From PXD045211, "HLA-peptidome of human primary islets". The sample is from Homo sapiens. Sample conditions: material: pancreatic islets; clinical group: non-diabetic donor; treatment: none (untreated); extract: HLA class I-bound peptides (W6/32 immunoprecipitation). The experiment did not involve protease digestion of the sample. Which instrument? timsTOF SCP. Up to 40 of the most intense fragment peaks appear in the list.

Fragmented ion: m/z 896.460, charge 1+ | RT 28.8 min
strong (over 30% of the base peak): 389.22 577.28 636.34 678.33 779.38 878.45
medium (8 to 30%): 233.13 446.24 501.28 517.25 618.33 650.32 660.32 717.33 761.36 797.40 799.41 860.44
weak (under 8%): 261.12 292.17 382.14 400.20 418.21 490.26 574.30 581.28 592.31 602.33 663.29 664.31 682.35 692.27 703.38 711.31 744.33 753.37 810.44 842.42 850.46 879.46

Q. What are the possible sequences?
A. PYKGMTTV
Reliability: 0.99

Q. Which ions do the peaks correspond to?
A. 636.34 is y6, 678.33 is b6, 577.28 is b5, 779.38 is b7, 878.45 is prec-18, 389.22 is b3, 799.41 is y7, 761.36 is b7-18, 660.32 is b6-18, 446.24 is b4, 233.13 is a2, 618.33 is y6-18, 650.32 is a6, 292.17 is int. YK, 418.21 is int. KGMT, 261.12 is b2, 879.46 is prec-18 isotope

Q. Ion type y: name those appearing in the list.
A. y6 and y7.

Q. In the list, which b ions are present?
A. b2, b3, b4, b5, b6 and b7.

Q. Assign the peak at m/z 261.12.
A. For m/z 261.12, the assignment is b2: the first 2 residues (PY), charge 1+.